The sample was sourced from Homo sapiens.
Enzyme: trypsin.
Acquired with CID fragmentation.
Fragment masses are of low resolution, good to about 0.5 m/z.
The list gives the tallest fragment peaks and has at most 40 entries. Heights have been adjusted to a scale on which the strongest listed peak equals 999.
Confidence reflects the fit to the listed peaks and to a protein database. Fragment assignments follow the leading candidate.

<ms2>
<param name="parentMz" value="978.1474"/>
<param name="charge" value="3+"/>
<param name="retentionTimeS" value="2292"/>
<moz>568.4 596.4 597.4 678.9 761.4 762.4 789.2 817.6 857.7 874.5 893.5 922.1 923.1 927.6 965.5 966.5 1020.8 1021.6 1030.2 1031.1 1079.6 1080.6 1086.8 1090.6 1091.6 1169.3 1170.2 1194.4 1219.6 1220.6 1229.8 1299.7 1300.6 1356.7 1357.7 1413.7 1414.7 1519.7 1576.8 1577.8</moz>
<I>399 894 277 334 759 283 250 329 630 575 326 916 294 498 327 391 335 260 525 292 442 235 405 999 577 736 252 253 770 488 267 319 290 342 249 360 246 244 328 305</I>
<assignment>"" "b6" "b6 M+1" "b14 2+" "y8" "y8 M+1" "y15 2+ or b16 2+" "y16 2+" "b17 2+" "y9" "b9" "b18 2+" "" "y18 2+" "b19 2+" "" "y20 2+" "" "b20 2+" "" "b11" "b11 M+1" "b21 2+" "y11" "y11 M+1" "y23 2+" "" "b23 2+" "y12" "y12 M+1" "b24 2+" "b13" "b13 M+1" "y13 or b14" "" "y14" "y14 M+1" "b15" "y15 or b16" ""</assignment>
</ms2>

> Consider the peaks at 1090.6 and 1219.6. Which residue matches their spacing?
That is a gap of 129.0, so it matches glutamate (E) (residue mass 129.0).

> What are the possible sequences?
1) RATAPVPTVGEGYGYGHESELSQASAAAR [secure, 99%]

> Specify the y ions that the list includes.
y8, y9, y11, y12, y14, y16, y18, y20 and y23.

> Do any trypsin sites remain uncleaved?
The missed-cleavage count is 1, with no cut after R1.